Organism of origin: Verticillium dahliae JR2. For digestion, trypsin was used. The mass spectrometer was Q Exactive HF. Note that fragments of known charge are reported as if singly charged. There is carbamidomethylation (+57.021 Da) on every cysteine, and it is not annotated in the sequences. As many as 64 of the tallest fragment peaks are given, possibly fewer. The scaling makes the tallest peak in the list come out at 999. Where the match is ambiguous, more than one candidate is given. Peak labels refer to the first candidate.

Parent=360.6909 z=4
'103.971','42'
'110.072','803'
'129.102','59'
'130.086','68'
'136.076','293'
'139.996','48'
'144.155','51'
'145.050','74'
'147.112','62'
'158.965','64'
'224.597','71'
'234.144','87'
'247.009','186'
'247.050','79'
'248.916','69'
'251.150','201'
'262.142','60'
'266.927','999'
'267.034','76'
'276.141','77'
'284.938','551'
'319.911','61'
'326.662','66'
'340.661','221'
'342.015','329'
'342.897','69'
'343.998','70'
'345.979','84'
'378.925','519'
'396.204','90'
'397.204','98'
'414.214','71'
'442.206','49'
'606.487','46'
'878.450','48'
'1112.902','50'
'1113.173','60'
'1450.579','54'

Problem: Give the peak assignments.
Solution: 110.07 is imm. H; 129.10 is y1-H2O; 130.09 is y1-NH3; 136.08 is imm. Y; 147.11 is y1; 234.14 is y2; 251.15 is b2; 276.14 is b4^2; 340.66 is b5^2; 396.20 is b3-H2O; 397.20 is b6^2; 414.21 is b3

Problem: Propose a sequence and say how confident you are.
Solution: HLYHELYHLSK (prob. 99%)

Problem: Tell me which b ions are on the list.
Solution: b2, b3, b4, b5 and b6.

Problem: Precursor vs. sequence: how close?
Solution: The mass error is -0.9 ppm, as the calculated m/z is 360.6912.

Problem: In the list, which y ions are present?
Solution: y1 and y2.